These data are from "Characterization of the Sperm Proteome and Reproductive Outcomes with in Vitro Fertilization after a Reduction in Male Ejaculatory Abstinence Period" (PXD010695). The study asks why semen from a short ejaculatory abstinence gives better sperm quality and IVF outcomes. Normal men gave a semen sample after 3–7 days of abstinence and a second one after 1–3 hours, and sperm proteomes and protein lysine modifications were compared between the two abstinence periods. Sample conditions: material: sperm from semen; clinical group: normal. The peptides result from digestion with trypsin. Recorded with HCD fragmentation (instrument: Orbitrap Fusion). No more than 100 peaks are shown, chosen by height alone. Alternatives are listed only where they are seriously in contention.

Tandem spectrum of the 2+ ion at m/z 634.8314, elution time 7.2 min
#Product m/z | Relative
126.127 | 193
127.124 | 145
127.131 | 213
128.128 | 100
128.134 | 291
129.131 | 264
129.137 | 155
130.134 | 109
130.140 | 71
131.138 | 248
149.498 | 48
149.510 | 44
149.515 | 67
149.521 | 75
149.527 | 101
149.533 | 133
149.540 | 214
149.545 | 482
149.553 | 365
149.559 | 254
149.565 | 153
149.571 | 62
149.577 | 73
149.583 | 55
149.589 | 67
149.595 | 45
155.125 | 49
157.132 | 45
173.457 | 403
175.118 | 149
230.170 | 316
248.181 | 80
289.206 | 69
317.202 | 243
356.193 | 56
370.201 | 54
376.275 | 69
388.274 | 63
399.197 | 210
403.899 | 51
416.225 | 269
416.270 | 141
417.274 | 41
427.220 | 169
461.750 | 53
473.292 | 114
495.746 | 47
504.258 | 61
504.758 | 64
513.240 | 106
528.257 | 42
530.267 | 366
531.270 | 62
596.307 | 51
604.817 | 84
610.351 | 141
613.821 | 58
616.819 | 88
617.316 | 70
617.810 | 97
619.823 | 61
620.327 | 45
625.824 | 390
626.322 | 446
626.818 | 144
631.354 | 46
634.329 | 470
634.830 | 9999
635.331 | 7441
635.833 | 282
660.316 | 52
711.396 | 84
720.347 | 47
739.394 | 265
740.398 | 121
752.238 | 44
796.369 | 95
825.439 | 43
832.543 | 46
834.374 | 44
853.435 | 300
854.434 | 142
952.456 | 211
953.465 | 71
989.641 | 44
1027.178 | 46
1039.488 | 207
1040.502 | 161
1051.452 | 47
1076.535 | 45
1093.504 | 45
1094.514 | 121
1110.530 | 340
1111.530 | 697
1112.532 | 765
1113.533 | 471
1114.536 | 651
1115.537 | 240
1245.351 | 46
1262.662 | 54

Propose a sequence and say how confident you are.
[+229.1629]-SVGHENPGSR
Probability correct: 0.99
Lower-ranked matches: none found

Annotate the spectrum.
parent++ 634.830
parent++ isotope 635.331
parent-NH3++ 626.322
parent-H2O++ 625.824
y5 530.267
intact tag 230.170
b6 853.435
tag reporter 128.134
parent++ 2nd isotope 635.833
y4 416.225
b5 739.394
tag reporter 129.131
tag reporter 131.138
b1 317.202
tag reporter 127.131
y9 952.456
y4-NH3 399.197
tag reporter 126.127
b6++ 427.220
tag reporter 129.137
y1 175.118
tag reporter 127.124
b6 isotope 854.434
b4 610.351
b2 416.270
b5 isotope 740.398
b3 473.292
tag reporter 130.134
y5-NH3 513.240
tag reporter 128.128
y7 796.369
a5 711.396
y9 isotope 953.465
tag reporter 130.140
a1 289.206
b8++ isotope 504.758
a2 388.274
y5 isotope 531.270
b8++ 504.258
b5++ 370.201
b8-NH3++ 495.746
b9-H2O 1076.535
a6 825.439
b2 isotope 417.274

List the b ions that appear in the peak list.
b1, b2, b3, b4, b5, b6 and b8.

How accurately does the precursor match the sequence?
The calculated value is m/z 634.8309, and the resulting error is +0.8 ppm.

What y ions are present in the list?
y1, y4, y5, y7 and y9.

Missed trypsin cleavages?
Missed cleavages: none.